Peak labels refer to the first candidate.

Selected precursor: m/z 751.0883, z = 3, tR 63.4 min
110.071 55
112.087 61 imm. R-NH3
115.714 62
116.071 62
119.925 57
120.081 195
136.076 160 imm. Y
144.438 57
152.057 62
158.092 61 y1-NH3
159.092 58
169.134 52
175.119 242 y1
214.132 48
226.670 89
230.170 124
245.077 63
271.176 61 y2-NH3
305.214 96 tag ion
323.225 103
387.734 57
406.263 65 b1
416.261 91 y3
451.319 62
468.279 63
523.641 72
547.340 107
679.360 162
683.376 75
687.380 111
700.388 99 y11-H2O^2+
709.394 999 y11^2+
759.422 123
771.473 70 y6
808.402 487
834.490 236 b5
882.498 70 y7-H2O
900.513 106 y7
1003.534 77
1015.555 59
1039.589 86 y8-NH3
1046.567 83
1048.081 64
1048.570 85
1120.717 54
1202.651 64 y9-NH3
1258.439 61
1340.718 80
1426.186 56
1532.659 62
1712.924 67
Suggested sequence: [TMTpro]-TLLSDPTYRELIEQLR [highly likely, 90%]
PTMs: a TMTpro tag on the N-terminus; Bond coverage: 6 of 15; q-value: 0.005

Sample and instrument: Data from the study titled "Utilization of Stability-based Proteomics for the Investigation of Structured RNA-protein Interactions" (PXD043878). This one is from Homo sapiens. Sample conditions: strain: LNCaP; material: nuclear lysate. The sample was digested using trypsin. The fragmentation method was HCD, and the measurements were made on Orbitrap Exploris 480.